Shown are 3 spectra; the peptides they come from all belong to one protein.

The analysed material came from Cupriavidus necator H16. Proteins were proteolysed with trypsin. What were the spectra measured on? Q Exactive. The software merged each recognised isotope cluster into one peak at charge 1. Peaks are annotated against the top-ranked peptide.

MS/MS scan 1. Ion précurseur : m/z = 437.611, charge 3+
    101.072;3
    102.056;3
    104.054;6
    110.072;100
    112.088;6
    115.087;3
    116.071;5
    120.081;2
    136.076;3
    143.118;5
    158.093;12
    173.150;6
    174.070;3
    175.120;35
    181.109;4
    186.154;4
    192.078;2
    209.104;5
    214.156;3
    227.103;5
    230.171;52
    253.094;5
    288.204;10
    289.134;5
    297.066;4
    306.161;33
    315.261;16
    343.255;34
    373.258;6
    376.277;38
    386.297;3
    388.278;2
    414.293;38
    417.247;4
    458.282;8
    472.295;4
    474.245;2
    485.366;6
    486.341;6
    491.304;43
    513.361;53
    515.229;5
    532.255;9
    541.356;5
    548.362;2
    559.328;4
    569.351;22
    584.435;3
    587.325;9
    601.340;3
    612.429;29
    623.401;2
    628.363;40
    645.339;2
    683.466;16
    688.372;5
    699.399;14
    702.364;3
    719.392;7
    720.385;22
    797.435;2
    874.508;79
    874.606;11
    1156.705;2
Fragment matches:
| m/z | ion |
|---|---|
| 110.072 | imm H |
| 513.361 | b3 |
| 230.171 | whole tag |
| 491.304 | y2 |
| 628.363 | y3 |
| 414.293 | b2 |
| 376.277 | y1 |
| 343.255 | b1 |
| 612.429 | b4 |
| 683.466 | b5 |
| 315.261 | a1 |
| 699.399 | y4 |
| 485.366 | a3 |
| 253.094 | int HD |
| 209.104 | int AH |
| 181.109 | int AH-CO |
| 386.297 | a2 |
| 584.435 | a4 |
Call: (+229.16)-IAVVAHDK(+229.16) (confident)

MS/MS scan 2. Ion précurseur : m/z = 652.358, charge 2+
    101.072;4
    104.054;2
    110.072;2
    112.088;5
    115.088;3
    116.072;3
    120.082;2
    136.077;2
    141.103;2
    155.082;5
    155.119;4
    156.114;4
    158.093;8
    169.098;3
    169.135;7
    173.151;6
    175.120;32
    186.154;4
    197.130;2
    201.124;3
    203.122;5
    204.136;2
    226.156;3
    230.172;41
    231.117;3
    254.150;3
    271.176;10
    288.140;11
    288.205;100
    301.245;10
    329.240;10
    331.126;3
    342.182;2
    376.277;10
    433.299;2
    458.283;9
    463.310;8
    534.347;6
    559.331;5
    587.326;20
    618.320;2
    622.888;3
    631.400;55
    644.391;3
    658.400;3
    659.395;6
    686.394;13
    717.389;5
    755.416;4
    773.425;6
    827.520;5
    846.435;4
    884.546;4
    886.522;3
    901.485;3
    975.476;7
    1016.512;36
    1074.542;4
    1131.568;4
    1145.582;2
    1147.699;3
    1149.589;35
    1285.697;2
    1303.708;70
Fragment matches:
| m/z | ion |
|---|---|
| 288.205 | y2 |
| 1303.708 | prec |
| 230.172 | whole tag |
| 1016.512 | b7 |
| 175.120 | y1 |
| 587.326 | b3 |
| 686.394 | b4 |
| 301.245 | a1 |
| 329.240 | b1 |
| 271.176 | y2-NH3 |
| 458.283 | b2 |
| 158.093 | y1-NH3 |
| 975.476 | y8 |
| 773.425 | b5 |
| 717.389 | y6 |
| 559.331 | a3 |
| 112.088 | imm R-NH3 |
| 846.435 | y7 |
| 755.416 | b5-H2O |
| 101.072 | imm Q |
| 331.126 | int SQD |
| 901.485 | b6 |
| 658.400 | a4 |
| 618.320 | y5 |
Call: (+229.16)-VEEVSQDLR (confident)

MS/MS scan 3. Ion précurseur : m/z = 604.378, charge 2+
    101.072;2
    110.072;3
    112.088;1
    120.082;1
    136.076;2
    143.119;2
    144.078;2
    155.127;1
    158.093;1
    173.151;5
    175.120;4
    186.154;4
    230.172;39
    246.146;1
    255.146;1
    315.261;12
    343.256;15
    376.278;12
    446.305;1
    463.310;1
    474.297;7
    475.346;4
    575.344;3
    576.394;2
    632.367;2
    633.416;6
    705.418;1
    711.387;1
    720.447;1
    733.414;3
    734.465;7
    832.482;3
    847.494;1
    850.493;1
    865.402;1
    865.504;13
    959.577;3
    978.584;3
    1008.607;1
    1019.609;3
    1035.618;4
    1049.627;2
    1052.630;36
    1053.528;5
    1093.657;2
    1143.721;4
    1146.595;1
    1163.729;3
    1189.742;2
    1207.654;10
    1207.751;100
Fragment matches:
| m/z | ion |
|---|---|
| 1207.751 | prec |
| 230.172 | whole tag |
| 343.256 | b1 |
| 865.504 | y6 |
| 315.261 | a1 |
| 376.278 | y1 |
| 734.465 | y5 |
| 474.297 | b2 |
| 633.416 | y4 |
| 475.346 | y2 |
| 575.344 | b3 |
| 733.414 | b5 |
| 832.482 | b6 |
| 576.394 | y3 |
| 632.367 | b4 |
| 446.305 | a2 |
| 705.418 | a5 |
| 847.494 | y6-H2O |
Call: (+229.16)-IMTGTVK(+229.16) (confident)

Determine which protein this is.
Transcription termination/antitermination protein NusA (nusA, Q0K9B8).

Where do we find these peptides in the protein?
IMTGTVK (140-146), IAVVAHDK (238-245), VEEVSQDLR (427-435).

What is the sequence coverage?
Covered: 24 of 491 residues = 5%.